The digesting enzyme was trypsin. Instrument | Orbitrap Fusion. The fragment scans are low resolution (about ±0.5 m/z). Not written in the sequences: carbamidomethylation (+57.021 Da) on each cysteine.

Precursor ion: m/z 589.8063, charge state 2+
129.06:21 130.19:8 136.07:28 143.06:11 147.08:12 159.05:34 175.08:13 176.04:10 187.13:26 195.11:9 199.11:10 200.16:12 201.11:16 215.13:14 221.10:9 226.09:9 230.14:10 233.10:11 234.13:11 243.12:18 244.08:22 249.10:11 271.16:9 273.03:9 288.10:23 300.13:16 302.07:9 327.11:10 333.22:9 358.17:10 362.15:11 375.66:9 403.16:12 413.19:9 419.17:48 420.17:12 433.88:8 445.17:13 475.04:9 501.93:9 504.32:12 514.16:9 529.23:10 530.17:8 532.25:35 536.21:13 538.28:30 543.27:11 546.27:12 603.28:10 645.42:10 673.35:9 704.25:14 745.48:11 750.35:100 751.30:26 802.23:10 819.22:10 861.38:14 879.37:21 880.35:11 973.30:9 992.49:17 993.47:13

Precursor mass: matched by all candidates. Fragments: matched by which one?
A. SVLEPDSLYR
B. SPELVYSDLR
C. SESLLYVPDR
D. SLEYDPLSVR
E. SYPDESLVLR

The peptide is SVLEPDSLYR (A). b and y ions matched in the spectrum: 10 for A, 5 for B, 3 for C, 3 for D and 3 for E.

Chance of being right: 98%
Fragment assignments: Y immonium 136.07; a2 159.05; y1 175.08; b2 187.13; b3 300.13; y5++ 327.11; y6++ 375.66; y4 538.28; y9++ 546.27; y6 750.35; y6 13C 751.30; y7-H2O 861.38; y7 879.37; y7 13C 880.35; y8 992.49; y8 13C 993.47